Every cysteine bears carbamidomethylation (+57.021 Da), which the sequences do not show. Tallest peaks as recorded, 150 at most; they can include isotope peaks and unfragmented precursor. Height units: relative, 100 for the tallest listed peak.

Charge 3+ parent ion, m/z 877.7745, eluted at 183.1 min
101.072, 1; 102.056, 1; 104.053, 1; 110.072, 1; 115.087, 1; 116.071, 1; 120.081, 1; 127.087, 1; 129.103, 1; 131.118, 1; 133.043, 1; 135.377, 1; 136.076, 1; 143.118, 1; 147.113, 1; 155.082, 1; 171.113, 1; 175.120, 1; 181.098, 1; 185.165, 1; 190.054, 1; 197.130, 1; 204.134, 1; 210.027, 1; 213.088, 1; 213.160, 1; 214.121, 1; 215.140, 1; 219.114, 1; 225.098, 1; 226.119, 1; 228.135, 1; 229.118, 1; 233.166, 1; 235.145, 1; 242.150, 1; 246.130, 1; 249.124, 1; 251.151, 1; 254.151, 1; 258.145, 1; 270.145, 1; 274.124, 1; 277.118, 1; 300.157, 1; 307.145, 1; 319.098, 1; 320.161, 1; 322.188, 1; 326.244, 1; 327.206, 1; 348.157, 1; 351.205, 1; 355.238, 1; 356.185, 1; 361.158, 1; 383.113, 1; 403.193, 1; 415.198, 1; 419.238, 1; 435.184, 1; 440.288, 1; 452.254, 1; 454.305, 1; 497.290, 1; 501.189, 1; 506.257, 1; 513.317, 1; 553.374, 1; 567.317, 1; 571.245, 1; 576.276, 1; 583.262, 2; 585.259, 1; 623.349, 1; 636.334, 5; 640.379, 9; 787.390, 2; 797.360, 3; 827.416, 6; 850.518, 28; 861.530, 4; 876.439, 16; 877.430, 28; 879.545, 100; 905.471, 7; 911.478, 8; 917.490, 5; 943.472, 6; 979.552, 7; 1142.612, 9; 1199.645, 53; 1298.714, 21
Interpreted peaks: {"147.113": "y1 +K", "204.134": "y2 +G", "351.205": "y3 +F", "452.254": "y4 +T", "270.145": "y5(2+) +S", "636.334": "y6 +P", "905.471": "y9 +PAT", "943.472": "y18(2+)", "171.113": "b2 +AV", "300.157": "b3 +E", "129.103": "y1-H2O", "911.478": "y18-CH4SO(2+)", "143.118": "a2", "101.072": "imm(Q)", "102.056": "imm(E)", "104.053": "imm(M)", "110.072": "imm(H)", "120.081": "imm(F)"}
Peptide matches: {"AVEFAEVPM(ox)LSLTHGQPATPSTFGK": "about even"}
Another precursor seems to contribute: VLIQVGYEPLPPTIGR (2+), giving y1 175.120, b2 213.160, b3 326.244, b4 454.305, b5 553.374, y6 640.379, y8 850.518, y9 979.552, y11 1199.645, y12 1298.714

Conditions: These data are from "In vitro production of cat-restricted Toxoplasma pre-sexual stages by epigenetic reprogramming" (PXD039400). The study's record names Homo sapiens and Toxoplasma gondii RH. Sample conditions: strain: RH AP2XII-1 mAID / AP2XI-2 mAID; material: infected human foreskin fibroblast cells; genotype: AP2XII-1 and AP2XI-2 conditional double knockdown (auxin-inducible degron); treatment: indole-3-acetic acid (AP2 depletion); time: 48 h; medium: DMEM with 10% fetal bovine serum. Digestion: trypsin. The instrument used was Q Exactive HF.